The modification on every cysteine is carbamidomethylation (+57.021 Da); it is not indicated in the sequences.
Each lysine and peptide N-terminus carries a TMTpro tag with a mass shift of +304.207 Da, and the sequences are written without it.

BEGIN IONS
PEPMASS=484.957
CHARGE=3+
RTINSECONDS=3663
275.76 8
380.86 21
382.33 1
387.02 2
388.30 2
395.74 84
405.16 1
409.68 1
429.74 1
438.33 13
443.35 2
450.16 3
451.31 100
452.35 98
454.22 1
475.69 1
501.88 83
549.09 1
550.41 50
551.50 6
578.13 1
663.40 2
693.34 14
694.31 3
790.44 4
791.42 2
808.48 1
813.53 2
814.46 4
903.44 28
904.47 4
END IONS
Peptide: SGEDPLVK
Est. probability: 99%
Other contenders: nothing close
Elemental formula: C52[13C]14H111N11[15N]4O20 | Monoisotopic mass: 1451.8481 Da | Matched intensity: 77% | Cleavages seen: 5 of 7 | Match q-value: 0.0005 | Order taken from the database: S1-E3
Identified fragments:
- y1, 451.31
- b5²⁺, 395.74
- b7²⁺, 501.88
- y2, 550.41
- b6, 903.44
- y4²⁺, 380.86
- b4, 693.34
- y5²⁺, 438.33
- y2²⁺, 275.76
- y2 iso1, 551.50
- b5, 790.44
- b6 iso1, 904.47
- b4 iso1, 694.31
- b5 iso1, 791.42

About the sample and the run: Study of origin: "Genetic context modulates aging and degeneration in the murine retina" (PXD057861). Sample origin: Mus musculus. Experimental condition: material: retina; mixed conditions: nine mouse strains at 4, 12 and 18 months, both sexes, plus pooled carrier channel. The protease used was trypsin. How were the spectra acquired? On Orbitrap Eclipse, using CID. Fragment tolerance: 0.5 m/z.